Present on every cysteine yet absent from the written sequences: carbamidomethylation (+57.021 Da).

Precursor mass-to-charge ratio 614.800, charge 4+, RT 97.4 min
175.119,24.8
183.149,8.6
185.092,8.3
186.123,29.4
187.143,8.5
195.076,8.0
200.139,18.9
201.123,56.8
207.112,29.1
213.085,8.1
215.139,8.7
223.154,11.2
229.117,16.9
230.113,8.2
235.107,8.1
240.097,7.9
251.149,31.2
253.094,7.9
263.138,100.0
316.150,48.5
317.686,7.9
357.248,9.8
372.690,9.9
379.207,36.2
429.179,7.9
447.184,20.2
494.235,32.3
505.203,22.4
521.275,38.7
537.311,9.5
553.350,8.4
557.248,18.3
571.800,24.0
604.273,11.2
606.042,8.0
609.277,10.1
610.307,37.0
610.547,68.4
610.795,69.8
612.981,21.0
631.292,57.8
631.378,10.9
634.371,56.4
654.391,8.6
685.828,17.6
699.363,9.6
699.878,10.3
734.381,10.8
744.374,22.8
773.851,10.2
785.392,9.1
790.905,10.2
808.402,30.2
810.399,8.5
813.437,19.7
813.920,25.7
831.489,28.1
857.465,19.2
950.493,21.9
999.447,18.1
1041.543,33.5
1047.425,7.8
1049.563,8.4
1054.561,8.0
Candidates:
1. QESFEAEKDHITPSLLHN[Deamidated]GFR, 90%
Bonds covered: 8 of 20
Source protein: Zinc finger protein 592 (ZNF592, Q92610)
Residues: 76-96
Species: Homo sapiens
Precursor neutral mass: 2455.171 Da
Ion assignments: y1+ (175.119); y3+ (379.207); y4+ (494.235); y5+ (631.292); y5++ (316.150); y6+ (744.374); y6++ (372.690); y7+ (857.465); y9+ (1041.543); y9++ (521.275); y10++ (571.800); b2-H2O+ (240.097); b9-NH3+ (1047.425); a2+ (230.113); prec-NH3++++ (610.547); prec-NH3++++ iso1 (610.795)

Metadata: The biological material was derived from Homo sapiens. Recorded for this sample: strain: K562; treatment: none (nuclear proteome); extract: nuclear extract, FASP digest; method: label-free, SAX fractionation; fraction: SAX pH 5. Protease: trypsin. Fragmentation type: HCD.